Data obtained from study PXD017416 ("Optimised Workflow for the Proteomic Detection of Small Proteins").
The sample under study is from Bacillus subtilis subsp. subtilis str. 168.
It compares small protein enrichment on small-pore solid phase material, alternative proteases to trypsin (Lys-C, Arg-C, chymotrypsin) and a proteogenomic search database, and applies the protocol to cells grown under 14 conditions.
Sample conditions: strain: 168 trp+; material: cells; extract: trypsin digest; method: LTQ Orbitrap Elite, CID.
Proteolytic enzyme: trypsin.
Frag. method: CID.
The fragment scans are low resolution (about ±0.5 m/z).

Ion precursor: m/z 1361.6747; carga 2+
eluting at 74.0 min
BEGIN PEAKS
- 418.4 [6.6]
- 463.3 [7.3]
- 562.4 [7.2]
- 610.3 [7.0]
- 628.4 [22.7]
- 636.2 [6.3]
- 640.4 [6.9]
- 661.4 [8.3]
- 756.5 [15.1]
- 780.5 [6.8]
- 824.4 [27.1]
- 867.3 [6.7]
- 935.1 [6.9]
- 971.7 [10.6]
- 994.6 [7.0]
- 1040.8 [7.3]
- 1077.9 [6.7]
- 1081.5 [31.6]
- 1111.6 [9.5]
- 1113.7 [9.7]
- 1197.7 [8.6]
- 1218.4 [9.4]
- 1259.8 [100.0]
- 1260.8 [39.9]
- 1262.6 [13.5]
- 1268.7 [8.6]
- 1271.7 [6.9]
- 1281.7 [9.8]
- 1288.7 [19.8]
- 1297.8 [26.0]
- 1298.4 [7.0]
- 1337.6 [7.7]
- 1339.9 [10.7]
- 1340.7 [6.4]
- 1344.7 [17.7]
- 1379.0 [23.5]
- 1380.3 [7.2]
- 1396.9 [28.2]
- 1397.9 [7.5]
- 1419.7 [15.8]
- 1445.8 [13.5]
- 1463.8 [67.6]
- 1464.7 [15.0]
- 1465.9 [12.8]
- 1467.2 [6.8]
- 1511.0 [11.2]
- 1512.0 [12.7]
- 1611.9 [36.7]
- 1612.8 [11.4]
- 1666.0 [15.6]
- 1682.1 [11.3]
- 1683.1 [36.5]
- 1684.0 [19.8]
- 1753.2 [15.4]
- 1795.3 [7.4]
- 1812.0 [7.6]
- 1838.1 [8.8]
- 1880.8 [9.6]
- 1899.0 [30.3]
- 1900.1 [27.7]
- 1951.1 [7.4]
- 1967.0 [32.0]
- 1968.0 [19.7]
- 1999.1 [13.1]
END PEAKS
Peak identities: 418.4 y4, 628.4 y6 +PI, 756.5 y7 +K, 1259.8 y11, 1396.9 y12 +H, 1511.0 y13 +N, 1611.9 y14 +T, 1683.1 y15 +A, 1812.0 y16 +E, 1899.0 y17 +S, 1262.6 y22^2+, 562.4 b5, 824.4 b7 +YV, 1040.8 b9 +SE, 1111.6 b10 +A, 1463.8 b13 +TNH, 1967.0 b17, 1288.7 b23^2+, 1445.8 b13-H2O, 1260.8 y11 isotope, 1397.9 y12 isotope, 1464.7 b13 isotope, 1512.0 y13 isotope, 1612.8 y14 isotope, 1684.0 y15 isotope, 1900.1 y17 isotope, 1968.0 b17 isotope
Match: VVYAEYVSEATNHPNYEKPIEAAK 99%
PTMs: none; Monoisotopic mass: 2721.3286 Da; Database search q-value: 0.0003; From protein: Thiol peroxidase (tpx, P80864); Species: Bacillus subtilis